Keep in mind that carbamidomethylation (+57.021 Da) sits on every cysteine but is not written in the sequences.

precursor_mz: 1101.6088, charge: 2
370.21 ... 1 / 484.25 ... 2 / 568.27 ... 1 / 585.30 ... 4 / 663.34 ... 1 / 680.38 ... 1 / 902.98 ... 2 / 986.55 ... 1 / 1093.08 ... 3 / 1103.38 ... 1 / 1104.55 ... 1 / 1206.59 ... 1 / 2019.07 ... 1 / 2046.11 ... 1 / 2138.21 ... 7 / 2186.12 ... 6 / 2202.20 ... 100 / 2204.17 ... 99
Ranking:
1. GVLKPGM[+15.9949]VVTFAPVNVTTEVK: 35%
2. GVLKP[+15.9949]GMVVTFAPVNVTTEVK: 10%
3. something else: 55%
Measured neutral mass: 2201.203 Da
Ion assignments, assuming the first:
370.21 ... 1 <?> / 484.25 ... 2 <?> / 568.27 ... 1 <?> / 585.30 ... 4 <?> / 663.34 ... 1 <?> / 680.38 ... 1 <?> / 902.98 ... 2 <y17(2+)> / 986.55 ... 1 <y9> / 1093.08 ... 3 <parent-NH3(2+)> / 1103.38 ... 1 <?> / 1104.55 ... 1 <?> / 1206.59 ... 1 <?> / 2019.07 ... 1 <?> / 2046.11 ... 1 <y19> / 2138.21 ... 7 <?> / 2186.12 ... 6 <?> / 2202.20 ... 100 <?> / 2204.17 ... 99 <?>

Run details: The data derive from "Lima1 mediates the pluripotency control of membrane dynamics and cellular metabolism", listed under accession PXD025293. The sample is from Mus musculus. Sample conditions: treatment: proximity-dependent biotinylation of Lima1 interactors; extract: anti-biotin antibody enrichment of biotinylated peptides. Enzyme: trypsin. These spectra were measured on timsTOF Pro. Where isotope peaks gave a fragment's charge, it was converted to its singly charged m/z.